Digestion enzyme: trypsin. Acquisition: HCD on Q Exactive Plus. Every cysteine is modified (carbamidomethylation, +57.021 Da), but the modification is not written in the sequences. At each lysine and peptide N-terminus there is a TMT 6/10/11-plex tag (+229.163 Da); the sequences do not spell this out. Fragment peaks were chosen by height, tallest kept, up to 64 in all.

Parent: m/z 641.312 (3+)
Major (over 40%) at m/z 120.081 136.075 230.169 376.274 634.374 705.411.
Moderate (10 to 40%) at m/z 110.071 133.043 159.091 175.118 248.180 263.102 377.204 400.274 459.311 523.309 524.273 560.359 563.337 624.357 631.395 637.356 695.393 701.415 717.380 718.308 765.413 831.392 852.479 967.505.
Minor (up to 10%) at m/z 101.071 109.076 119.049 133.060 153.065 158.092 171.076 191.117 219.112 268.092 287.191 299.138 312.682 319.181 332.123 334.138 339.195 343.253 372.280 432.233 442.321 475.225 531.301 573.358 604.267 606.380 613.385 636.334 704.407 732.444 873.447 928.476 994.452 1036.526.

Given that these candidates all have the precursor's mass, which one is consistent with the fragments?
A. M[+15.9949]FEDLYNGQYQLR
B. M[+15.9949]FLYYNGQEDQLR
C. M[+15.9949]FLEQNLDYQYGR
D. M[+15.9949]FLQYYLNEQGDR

Answer: D
The b and y ion matches total 3 for A, 4 for B, 4 for C and 11 for D.

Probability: 99%
Peak identities: [(101.071, "Imm-Q"), (120.081, "Imm-F"), (136.075, "Imm-Y"), (158.092, "y1-NH3"), (175.118, "y1"), (230.169, "tag ion"), (377.204, "b1"), (475.225, "y4"), (524.273, "b2"), (573.358, "b3-CH4SO"), (604.267, "y5"), (637.356, "b3"), (701.415, "b4-CH4SO"), (718.308, "y6"), (765.413, "b4"), (831.392, "y7"), (928.476, "b5"), (994.452, "y8")]